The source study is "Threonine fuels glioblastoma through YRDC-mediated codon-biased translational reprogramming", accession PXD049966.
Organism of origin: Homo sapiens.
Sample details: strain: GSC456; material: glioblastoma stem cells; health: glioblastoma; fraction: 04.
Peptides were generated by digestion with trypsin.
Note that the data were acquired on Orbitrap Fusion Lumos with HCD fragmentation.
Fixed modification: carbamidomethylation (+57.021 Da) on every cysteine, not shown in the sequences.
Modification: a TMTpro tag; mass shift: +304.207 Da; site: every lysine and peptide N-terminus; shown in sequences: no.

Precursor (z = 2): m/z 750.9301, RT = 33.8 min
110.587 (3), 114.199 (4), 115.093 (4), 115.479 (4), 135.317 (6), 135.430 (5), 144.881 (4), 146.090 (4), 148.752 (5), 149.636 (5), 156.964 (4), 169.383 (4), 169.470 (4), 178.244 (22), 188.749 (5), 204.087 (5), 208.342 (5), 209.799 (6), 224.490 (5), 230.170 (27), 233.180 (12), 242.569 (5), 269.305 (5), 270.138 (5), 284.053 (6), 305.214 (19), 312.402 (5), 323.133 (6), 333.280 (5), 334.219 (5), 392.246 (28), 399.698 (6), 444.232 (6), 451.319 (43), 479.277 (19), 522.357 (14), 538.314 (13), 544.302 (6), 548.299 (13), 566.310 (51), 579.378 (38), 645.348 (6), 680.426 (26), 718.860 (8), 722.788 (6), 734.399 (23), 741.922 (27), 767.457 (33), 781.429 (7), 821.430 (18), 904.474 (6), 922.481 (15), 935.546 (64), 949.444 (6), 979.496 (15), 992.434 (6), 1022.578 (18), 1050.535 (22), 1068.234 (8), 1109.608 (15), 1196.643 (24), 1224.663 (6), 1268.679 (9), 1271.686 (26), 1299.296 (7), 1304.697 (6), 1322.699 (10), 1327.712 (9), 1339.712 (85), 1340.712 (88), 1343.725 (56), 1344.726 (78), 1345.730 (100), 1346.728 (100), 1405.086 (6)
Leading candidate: SSSPASTGAK (99%)
Formula: C51[13C]14H111N13[15N]4O22; Error: +1.1 ppm; Intensity explained: 38%; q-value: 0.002; Source protein: Microtubule-actin cross-linking factor 1, isoforms 6/7 (MACF1, O94854); Protein's organism: Homo sapiens; Observed mass: 1499.846 Da; Cleavage: one end was not made by the enzyme
Matched peaks: 935.546 (y7) | 566.310 (b3) | 451.319 (y1) | 579.378 (y3) | 767.457 (y5) | 392.246 (b1) | 741.922 (precursor-18^2) | 680.426 (y4) | 734.399 (b5) | 1050.535 (b9) | 479.277 (b2) | 305.214 (tag ion) | 821.430 (b6) | 1022.578 (y8) | 922.481 (b7) | 979.496 (b8) | 1109.608 (y9) | 522.357 (y2) | 548.299 (b3-18) | 538.314 (a3) | 904.474 (b7-18) | 645.348 (b4-18)